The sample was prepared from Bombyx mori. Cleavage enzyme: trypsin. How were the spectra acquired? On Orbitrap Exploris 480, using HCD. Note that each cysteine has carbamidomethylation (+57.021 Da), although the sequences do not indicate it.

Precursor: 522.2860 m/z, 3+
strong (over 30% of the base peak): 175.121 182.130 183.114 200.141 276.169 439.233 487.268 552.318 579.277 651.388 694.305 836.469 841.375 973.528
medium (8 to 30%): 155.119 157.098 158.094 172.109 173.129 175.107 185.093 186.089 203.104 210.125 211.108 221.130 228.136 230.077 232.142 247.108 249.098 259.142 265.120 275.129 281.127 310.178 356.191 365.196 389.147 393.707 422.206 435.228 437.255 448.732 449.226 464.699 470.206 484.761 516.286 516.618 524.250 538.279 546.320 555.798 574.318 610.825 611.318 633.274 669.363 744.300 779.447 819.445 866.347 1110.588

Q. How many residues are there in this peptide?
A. Length: 13 residues.

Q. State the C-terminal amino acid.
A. The residue is arginine (R).

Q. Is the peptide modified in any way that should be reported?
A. Modifications to report: none.

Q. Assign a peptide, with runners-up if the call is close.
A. QVVQHHGQVIYTR - very strong, 99%

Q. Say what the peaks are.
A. y1 175.121, y2 276.169, y3 439.233, y4 552.318, y5 651.388, y6 779.447, y7 836.469, y8 973.528, y8²⁺ 487.268, y9 1110.588, y9²⁺ 555.798, y11²⁺ 669.363, b2 228.136, b6²⁺ 365.196, b7²⁺ 393.707, y1-NH3 158.094, y2-NH3 259.142, y3-NH3 422.206, y7-NH3 819.445, y10-H2O²⁺ 610.825, y10-NH3²⁺ 611.318, b2-H2O 210.125, b2-NH3 211.108, b3-NH3 310.178, b4-H2O 437.255, b5-H2O 574.318, b6-H2O²⁺ 356.191, b8-H2O²⁺ 448.732, b8-NH3²⁺ 449.226, a2 200.141, prec-H2O³⁺ 516.286, int. GQ 186.089, int. YT-H2O 247.108, int. YT 265.120, int. HH 275.129, prec-H2O³⁺ isotope 516.618

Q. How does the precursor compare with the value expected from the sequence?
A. The deviation from the calculated m/z of 522.2829 is +5.8 ppm.

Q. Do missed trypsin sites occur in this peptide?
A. None present.

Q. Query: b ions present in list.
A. b2, b6 and b7.